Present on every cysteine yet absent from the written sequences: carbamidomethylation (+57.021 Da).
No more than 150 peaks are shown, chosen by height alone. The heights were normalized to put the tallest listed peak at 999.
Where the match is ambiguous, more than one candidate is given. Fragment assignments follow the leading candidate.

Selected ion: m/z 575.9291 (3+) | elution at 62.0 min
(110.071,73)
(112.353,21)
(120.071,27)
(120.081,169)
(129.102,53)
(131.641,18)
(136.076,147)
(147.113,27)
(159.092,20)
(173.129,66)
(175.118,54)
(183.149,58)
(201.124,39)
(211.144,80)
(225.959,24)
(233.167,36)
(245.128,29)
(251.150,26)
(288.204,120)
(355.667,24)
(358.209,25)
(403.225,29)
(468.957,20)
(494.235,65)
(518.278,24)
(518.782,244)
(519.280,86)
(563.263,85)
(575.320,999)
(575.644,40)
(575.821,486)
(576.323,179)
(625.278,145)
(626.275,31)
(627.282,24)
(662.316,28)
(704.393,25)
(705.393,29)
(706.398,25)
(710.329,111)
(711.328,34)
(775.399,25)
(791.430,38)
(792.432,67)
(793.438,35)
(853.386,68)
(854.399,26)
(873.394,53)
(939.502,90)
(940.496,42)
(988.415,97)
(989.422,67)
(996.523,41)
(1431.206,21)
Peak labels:
175.12	y1
288.20	y2
403.23	y3
563.26	y4
710.33	y5
355.67	y5++
873.39	y6
988.42	y7
251.15	b2
494.24	b4
625.28	b5
853.39	b7
110.07	immonium H
120.08	immonium F
136.08	immonium Y
626.28	b5 13C
627.28	b5 13C2
711.33	y5 13C
989.42	y7 13C
Leading candidate: HLENMLDYFCDIR 0.99
Monoisotopic mass: 1724.7651 Da
Precursor mass error: +0.2 ppm
Explained intensity: 31%
Bonds covered: 10 of 12
Residues whose order the peaks leave open: H1-L2, E3-N4

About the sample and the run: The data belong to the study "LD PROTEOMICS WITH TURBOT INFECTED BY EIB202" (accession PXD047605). The sample was taken from Scophthalmus maximus. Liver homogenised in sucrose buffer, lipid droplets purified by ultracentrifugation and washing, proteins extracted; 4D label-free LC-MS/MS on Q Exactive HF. The sample: material: liver lipid droplets; time: 48 hours post-injection; treatment: PBS injection (control). Digest: trypsin. Run on Q Exactive HF, fragmented with HCD.